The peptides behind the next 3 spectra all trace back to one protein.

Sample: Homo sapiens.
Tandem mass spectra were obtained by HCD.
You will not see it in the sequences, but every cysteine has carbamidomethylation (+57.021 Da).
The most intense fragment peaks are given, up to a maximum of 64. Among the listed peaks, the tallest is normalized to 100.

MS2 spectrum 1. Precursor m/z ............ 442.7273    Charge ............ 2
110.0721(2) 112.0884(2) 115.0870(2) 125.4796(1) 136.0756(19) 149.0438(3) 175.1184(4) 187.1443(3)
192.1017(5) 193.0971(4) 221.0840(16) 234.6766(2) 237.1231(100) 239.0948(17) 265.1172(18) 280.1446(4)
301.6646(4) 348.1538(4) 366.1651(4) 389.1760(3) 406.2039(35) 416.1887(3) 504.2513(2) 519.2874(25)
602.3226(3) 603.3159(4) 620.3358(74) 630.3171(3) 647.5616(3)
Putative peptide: TYTISGSR (high, 98%)
Explained peaks:
immonium Y	136.0756
y1	175.1184
a2	237.1231
b2	265.1172
y6-H2O^2	301.6646
b3-H2O	348.1538
b3	366.1651
y4-NH3	389.1760
y4	406.2039
y5	519.2874
y6-H2O	602.3226
y6	620.3358

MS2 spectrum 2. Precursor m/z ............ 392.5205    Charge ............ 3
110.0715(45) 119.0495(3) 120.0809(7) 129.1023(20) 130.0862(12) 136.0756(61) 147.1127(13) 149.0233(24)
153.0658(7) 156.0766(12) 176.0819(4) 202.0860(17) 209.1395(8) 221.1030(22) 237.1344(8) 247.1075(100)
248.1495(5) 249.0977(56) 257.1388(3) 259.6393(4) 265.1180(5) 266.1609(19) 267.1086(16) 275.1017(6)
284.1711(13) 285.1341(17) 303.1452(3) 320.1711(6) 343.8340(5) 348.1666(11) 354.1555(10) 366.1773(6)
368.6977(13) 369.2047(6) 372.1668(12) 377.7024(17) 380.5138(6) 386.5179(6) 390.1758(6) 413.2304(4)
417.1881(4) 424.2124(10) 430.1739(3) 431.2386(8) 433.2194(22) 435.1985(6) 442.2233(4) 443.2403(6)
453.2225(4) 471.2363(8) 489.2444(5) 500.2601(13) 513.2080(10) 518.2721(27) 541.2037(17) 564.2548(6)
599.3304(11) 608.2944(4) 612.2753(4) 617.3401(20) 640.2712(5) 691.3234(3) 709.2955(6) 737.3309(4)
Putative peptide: EYEHVSFHK (high, 99%)
Explained peaks:
immonium H	110.0715
immonium F	120.0809
y1-H2O	129.1023
y1-NH3	130.0862
immonium Y	136.0756
y1	147.1127
y4^2	259.6393
a2	265.1180
y2-H2O	266.1609
b2-H2O	275.1017
y2	284.1711
internal-EHV-H2O	348.1666
internal-SFH-H2O	354.1555
internal-EHV	366.1773
y6-H2O^2	368.6977
internal-SFH	372.1668
y6^2	377.7024
prec-H2O^3	386.5179
y3-H2O	413.2304
internal-YEH	430.1739
y3	431.2386
y7-H2O^2	433.2194
y7^2	442.2233
internal-HVSF	471.2363
y4-H2O	500.2601
y4	518.2721
b4-H2O	541.2037
y5-H2O	599.3304
y5	617.3401
b5-H2O	640.2712

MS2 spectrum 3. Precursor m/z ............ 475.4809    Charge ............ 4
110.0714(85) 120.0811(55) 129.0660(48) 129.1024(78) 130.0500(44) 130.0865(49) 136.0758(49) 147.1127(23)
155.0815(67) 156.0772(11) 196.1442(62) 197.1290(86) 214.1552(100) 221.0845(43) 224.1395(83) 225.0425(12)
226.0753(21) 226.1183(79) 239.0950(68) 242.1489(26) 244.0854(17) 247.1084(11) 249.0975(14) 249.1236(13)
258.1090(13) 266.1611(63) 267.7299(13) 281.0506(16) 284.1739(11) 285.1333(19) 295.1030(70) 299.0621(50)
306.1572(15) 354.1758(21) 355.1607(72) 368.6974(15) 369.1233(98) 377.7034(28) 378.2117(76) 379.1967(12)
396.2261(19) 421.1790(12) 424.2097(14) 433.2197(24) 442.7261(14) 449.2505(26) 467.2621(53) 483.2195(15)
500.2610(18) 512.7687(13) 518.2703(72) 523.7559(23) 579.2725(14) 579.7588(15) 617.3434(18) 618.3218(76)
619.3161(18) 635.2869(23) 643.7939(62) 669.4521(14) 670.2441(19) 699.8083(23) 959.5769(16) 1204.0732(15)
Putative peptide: QIPGAEQEYEHVSFHK (high, 99%)
Explained peaks:
immonium H	110.0714
immonium F	120.0811
internal-GA	129.0660
y1-H2O	129.1024
y1-NH3	130.0865
immonium Y	136.0758
y1	147.1127
internal-PG	155.0815
a2	214.1552
b2-H2O	224.1395
internal-PGA	226.1183
b2	242.1489
internal-EQ	258.1090
y2-H2O	266.1611
y2	284.1739
internal-FH	285.1333
internal-PGAE	355.1607
y6-H2O^2	368.6974
y6^2	377.7034
b4-H2O	378.2117
b4-NH3	379.1967
b4	396.2261
y7-H2O^2	433.2197
b5-H2O	449.2505
b5	467.2621
internal-PGAEQ	483.2195
y4-H2O	500.2610
y4	518.2703
y8^2	523.7559
b6-NH3	579.2725
y9-NH3^2	579.7588
y5	617.3434
y10-NH3^2	643.7939

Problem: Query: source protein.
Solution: Leucine-rich repeat transmembrane neuronal protein 4 (LRRTM4, Q86VH4).

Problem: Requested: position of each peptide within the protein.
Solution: QIPGAEQEYEHVSFHK (409-424), EYEHVSFHK (416-424), TYTISGSR (507-514).

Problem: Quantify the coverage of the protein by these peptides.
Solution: Coverage 4% (24/590 residues).